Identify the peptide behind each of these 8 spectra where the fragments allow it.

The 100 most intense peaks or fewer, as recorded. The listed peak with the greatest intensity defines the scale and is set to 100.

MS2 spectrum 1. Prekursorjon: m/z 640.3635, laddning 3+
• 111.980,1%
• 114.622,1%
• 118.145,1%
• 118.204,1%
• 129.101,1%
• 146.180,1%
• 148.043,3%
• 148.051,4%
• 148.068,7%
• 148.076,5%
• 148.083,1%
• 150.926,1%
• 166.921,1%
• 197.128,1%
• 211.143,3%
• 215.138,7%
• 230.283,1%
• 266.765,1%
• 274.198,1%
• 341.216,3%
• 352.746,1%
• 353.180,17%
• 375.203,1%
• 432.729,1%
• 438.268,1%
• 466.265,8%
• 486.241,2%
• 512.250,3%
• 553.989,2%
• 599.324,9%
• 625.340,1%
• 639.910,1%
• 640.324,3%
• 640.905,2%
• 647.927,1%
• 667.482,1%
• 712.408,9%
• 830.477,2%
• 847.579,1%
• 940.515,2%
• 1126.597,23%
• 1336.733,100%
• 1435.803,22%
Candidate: ELQLVPIWDIILSSHR [0.90]
Modified residues: none | Precursor error: +0.5 ppm | Explained intensity: 81% | Bonds covered: 7 of 15
Explained peaks:
486.241: y4
599.324: y5
712.408: y6
940.515: y8
1126.597: y9
1336.733: y11
1435.803: y12
353.180: b3-H2O
466.265: b4-H2O
215.138: a2
197.128: int VP
211.143: int PI
341.216: int QLV
438.268: int QLVP
512.250: int PIWD

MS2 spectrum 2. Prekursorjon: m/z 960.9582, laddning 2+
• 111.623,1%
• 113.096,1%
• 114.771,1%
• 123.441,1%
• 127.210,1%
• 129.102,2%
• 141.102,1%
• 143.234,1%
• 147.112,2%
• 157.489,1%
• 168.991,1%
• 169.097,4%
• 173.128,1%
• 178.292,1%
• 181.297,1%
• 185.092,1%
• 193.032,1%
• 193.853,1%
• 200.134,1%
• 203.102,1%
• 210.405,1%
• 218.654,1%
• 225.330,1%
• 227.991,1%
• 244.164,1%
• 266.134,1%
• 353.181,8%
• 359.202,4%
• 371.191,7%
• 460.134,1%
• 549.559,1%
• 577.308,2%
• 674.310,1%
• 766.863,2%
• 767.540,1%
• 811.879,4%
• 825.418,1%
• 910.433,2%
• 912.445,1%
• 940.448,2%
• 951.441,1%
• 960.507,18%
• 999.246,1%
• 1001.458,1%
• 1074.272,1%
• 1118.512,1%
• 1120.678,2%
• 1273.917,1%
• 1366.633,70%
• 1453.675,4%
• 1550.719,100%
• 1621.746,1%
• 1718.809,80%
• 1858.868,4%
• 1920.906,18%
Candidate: TTPAPSPGSANESFFAPSR [0.99]
Modified residues: none | Precursor error: +0.3 ppm | Explained intensity: 83% | Bonds covered: 9 of 18 | Taxon: Mus musculus
Explained peaks:
359.202: y3
577.308: y5
940.448: y8
1366.633: y13
1453.675: y14
1550.719: y15
1621.746: y16
1718.809: y17
910.433: y18++
203.102: b2
371.191: b4
766.863: y15-H2O++
185.092: b2-H2O
353.181: b4-H2O
1920.906: prec
141.102: int PA-CO
169.097: int PA

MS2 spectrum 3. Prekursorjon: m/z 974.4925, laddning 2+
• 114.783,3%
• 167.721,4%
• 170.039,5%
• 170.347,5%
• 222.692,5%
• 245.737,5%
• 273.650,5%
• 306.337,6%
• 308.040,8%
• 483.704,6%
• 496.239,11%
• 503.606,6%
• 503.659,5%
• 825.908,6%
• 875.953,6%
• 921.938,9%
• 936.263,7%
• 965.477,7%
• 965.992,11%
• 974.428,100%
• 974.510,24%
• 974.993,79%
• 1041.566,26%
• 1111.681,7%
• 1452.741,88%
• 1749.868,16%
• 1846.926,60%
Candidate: TPPEAPQGEPQALDTLQR [0.60]
Explained peaks:
1041.566: y9
1452.741: y13
1749.868: y16
1846.926: y17
496.239: b5
965.477: prec-H2O++

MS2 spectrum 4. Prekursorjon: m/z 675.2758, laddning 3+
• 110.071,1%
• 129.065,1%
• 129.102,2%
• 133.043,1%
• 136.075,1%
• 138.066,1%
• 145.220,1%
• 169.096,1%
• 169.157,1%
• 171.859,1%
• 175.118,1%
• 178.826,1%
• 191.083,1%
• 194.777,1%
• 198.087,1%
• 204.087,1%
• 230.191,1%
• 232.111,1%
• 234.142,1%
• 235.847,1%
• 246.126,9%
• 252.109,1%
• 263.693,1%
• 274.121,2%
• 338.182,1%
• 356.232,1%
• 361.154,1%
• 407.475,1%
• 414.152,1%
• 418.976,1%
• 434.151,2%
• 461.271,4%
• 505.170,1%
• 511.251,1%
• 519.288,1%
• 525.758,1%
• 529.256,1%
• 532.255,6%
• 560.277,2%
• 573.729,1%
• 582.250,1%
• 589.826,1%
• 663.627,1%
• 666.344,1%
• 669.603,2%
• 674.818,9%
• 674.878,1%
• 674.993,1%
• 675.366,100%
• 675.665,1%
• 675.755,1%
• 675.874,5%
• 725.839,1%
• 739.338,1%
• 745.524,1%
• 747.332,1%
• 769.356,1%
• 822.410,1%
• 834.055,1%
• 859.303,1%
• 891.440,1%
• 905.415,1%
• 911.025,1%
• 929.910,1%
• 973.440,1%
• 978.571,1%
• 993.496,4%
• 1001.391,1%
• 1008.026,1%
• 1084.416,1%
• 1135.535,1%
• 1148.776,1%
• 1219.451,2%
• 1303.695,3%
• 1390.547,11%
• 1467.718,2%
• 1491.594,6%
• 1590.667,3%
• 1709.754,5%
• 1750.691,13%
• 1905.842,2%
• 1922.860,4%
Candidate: C(cam)IC(cam)VTPEYHC(cam)GDPQC(cam)K [0.90]
Modified residues: carbamidomethylation on C1, carbamidomethylation on C3, carbamidomethylation on C10 and carbamidomethylation on C15 | Precursor error: -0.0 ppm | Explained intensity: 26% | Bonds covered: 6 of 15 | Taxon: Mus musculus
Explained peaks:
532.255: y4
1001.391: y8
1390.547: y11
1491.594: y12
1590.667: y13
1750.691: y14
274.121: b2
434.151: b3
129.102: y1-H2O
573.729: y9-H2O++
133.043: a1
246.126: a2
669.603: prec-NH3+++
361.154: int C(cam)VT
110.071: immonium H
136.075: immonium Y

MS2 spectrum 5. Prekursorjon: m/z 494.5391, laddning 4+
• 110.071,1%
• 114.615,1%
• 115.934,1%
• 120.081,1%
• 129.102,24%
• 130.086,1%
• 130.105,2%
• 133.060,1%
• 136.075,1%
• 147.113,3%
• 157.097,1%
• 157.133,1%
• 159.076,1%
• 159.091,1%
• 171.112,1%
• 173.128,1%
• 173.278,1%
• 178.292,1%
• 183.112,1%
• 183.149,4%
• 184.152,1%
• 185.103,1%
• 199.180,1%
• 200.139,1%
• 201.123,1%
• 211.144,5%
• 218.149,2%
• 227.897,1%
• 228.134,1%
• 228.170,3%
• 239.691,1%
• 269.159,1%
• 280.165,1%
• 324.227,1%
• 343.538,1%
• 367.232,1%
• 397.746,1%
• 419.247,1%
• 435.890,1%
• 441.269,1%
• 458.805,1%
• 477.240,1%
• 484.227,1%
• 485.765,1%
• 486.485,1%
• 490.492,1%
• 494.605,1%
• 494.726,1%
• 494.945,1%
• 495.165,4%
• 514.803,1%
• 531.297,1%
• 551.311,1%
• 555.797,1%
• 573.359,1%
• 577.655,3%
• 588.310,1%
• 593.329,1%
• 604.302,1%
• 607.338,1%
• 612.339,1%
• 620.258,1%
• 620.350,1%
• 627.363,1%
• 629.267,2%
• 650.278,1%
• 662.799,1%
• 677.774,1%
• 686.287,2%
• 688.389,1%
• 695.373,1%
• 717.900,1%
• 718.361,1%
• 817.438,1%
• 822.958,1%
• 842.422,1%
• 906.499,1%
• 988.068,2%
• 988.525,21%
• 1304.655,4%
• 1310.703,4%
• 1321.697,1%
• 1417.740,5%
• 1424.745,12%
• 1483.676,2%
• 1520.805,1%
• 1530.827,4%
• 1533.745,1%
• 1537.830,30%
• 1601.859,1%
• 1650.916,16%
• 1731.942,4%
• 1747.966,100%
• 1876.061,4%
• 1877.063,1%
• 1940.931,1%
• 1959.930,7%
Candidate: VKPLLNSIRHEDELLAK [0.99]
Modified residues: none | Precursor error: +0.5 ppm | Explained intensity: 71% | Bonds covered: 13 of 16 | Taxon: Mus musculus
Explained peaks:
147.113: y1
218.149: y2
573.359: y5
688.389: y6
555.797: y9++
612.339: y10++
1310.703: y11
1424.745: y12
1537.830: y13
1650.916: y14
1747.966: y15
1876.061: y16
228.170: b2
822.958: b14++
129.102: y1-H2O
130.086: y1-NH3
200.139: y2-H2O
201.123: y2-NH3
1520.805: y13-NH3
211.144: b2-NH3
906.499: b16-NH3++
988.068: prec++
228.134: int LN
324.227: int PLL
110.071: immonium H
130.105: y1-H2O iso1
1877.063: y16 iso1

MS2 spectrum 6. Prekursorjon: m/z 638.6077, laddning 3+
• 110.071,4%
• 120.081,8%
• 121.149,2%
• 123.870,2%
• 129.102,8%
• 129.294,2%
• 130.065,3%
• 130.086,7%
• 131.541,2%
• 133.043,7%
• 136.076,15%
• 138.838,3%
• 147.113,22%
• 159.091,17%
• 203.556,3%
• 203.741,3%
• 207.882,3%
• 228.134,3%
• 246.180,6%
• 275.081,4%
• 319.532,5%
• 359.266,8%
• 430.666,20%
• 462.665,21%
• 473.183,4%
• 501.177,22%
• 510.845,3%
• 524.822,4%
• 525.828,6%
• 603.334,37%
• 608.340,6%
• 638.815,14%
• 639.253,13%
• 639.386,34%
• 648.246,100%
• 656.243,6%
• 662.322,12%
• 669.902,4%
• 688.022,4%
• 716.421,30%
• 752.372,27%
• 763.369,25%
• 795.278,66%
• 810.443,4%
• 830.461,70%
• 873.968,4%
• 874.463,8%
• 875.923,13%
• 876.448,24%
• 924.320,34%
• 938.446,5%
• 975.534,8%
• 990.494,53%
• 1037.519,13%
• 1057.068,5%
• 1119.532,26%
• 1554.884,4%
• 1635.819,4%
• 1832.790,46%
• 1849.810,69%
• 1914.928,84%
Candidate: HM(ox)SEFM(ox)EC(cam)NLDELVK [0.98]
Modified residues: oxidation on M2, oxidation on M6 and carbamidomethylation on C8 | Precursor error: +0.4 ppm | Explained intensity: 51% | Bonds covered: 10 of 14 | Taxon: Mus musculus
Explained peaks:
147.113: y1
246.180: y2
359.266: y3
603.334: y5
716.421: y6
830.461: y7
990.494: y8
1119.532: y9
501.177: b4
648.246: b5
795.278: b6
924.320: b7
462.665: b7++
656.243: b10++
129.102: y1-H2O
130.086: y1-NH3
473.183: a4
228.134: int NL
275.081: int C(cam)N
110.071: immonium H
120.081: immonium F
133.043: immonium C(cam)

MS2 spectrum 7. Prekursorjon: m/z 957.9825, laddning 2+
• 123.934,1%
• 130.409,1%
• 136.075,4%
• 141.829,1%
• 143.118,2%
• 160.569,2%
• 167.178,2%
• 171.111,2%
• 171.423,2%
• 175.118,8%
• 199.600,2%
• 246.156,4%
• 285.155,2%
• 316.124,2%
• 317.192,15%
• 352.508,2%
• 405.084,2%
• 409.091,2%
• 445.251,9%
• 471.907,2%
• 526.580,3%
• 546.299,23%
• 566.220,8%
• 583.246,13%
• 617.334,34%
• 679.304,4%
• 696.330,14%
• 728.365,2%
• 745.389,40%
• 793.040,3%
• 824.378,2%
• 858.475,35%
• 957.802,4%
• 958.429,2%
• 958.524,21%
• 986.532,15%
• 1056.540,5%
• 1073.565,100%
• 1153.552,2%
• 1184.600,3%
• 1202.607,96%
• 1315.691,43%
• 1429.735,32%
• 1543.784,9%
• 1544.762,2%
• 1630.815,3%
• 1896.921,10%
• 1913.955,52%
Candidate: GINSNNLESQLQATQAAR [0.99]
Modified residues: none | Precursor error: -2.6 ppm | Explained intensity: 79% | Bonds covered: 16 of 17 | Taxon: Mus musculus
Explained peaks:
175.118: y1
246.156: y2
317.192: y3
445.251: y4
546.299: y5
617.334: y6
745.389: y7
858.475: y8
986.532: y9
1073.565: y10
1202.607: y11
1315.691: y12
1429.735: y13
1543.784: y14
1630.815: y15
171.111: b2
285.155: b3
728.365: y7-NH3
1056.540: y10-NH3
1184.600: y11-H2O
583.246: b6-NH3
696.330: b7-NH3
1153.552: b11-NH3
143.118: a2
316.124: int NSN

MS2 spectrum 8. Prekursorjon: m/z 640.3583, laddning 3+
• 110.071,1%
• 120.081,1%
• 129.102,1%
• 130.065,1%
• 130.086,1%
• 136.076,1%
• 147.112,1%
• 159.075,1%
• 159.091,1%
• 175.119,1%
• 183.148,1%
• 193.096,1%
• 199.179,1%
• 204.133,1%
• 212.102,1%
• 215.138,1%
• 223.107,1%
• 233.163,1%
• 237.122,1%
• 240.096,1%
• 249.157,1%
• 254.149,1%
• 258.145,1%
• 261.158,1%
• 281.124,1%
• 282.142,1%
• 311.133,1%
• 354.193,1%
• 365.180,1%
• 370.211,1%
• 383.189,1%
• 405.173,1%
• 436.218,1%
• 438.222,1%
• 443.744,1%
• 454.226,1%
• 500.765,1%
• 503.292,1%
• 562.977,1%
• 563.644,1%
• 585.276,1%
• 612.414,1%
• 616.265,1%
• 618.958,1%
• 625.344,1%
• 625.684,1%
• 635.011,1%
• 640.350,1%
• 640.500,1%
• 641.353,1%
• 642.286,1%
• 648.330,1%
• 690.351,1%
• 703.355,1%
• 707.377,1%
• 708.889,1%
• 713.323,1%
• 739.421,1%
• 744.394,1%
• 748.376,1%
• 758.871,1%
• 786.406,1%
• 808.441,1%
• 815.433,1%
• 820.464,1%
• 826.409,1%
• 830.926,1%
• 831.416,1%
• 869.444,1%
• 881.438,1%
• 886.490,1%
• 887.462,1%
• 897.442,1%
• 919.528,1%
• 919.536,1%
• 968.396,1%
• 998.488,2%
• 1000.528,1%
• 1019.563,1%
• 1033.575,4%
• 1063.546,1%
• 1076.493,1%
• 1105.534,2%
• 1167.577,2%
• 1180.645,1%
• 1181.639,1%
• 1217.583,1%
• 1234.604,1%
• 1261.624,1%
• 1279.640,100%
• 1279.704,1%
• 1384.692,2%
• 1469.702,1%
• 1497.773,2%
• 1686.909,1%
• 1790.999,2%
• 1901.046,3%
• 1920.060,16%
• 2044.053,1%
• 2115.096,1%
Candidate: SPSPQLPLPIESIKQER [0.60]
Explained peaks:
175.119: y1
707.377: b7
820.464: b8
808.441: b15++
690.351: b7-NH3

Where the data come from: The sample comes from Mus musculus. Cleavage enzyme: trypsin. Mass spectrometer used: Orbitrap Fusion Lumos. Peaks come from MaxQuant's processed lists, in which most multiply charged fragments are given as 1+.